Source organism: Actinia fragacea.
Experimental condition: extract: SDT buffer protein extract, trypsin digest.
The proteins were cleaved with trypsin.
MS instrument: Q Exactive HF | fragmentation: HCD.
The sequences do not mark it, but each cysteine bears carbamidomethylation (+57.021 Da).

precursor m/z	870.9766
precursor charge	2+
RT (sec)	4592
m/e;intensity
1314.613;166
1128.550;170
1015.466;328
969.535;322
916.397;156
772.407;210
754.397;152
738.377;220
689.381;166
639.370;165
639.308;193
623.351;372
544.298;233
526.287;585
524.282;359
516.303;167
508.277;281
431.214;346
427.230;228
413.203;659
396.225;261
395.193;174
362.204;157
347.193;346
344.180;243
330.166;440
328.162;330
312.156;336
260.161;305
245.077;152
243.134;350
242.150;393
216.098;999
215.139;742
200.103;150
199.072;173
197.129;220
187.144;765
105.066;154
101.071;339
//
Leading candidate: TIESILDPVAQQVSQL (confidence 0.90)
PTMs: none; Chemical formula: C76H129N19O27; Calculated monoisotopic mass: 1739.9305 Da; Share of listed intensity explained: 80%; Bond coverage: 7 of 15; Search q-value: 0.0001; Protein: Vinculin (LOC116293823, A0A6P8HPZ5); Measured neutral mass: 1739.939 Da
Ion assignments:
216.10,internal SQ
187.14,a2
215.14,b2
413.20,b4-H2O
526.29,b5-H2O
330.17,y3-NH3
242.15,y2-H2O
623.35,internal PVAQQV
524.28,internal PVAQQ
243.13,y2-NH3
431.21,b4
347.19,y3
101.07,immonium Q
312.16,internal DPV
328.16,internal AQQ
969.54,y9
260.16,y2
396.23,internal PVAQ
344.18,b3
544.30,b5
427.23,internal VAQQ
197.13,b2-H2O
772.41,b7
516.30,a5
639.37,b6-H2O
754.40,b7-H2O
200.10,internal AQ